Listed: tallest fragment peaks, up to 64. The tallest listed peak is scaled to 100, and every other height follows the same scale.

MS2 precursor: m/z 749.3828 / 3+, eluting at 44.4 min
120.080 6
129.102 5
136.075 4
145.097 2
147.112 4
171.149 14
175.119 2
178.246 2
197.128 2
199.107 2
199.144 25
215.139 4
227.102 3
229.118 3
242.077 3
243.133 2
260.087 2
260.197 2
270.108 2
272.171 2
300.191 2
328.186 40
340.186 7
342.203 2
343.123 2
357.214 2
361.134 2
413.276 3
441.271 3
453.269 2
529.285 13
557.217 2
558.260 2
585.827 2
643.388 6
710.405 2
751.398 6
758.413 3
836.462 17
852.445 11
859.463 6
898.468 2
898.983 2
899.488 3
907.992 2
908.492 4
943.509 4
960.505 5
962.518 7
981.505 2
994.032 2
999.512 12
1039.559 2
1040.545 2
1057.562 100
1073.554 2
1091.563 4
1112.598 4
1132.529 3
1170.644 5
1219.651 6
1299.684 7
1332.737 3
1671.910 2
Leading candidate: GSDTAE[+14.0157]PELIKEPLEYEAIK, fairly high, 90%
Mods: methylation on E6; Elemental formula: C100H160N22O36; Calculated mass: 2245.1366 Da; Precursor mass error: -4.4 ppm; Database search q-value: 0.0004; From protein: succinate dehydrogenase (sdhA, A0A0S3UKA6); Residues the ladder does not order: G1-D3, P7-L9, P13-A18
Assignments: y14++ 836.46 | y8+ 962.52 | y10+ 1219.65 | y1-H2O+ 129.10 | y16++ 943.51 | y9+ 1091.56 | y1+ 147.11 | immonium Y 136.08 | y15++ 13C 908.49 | y15-H2O++ 13C 899.49 | b3-H2O+ 242.08 | y11+ 1332.74 | y2+ 260.20 | y17++ 994.03 | y15++ 907.99 | b4+ 361.13 | y14+ 1671.91 | y9-H2O+ 1073.55 | y15-H2O++ 898.98 | b3+ 260.09 | b6-H2O+ 557.22 | b4-H2O+ 343.12

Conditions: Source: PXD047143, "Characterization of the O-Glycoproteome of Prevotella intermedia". Sample: Prevotella intermedia ATCC 25611 = DSM 20706. Digested with trypsin. These spectra were measured on Orbitrap Fusion Lumos.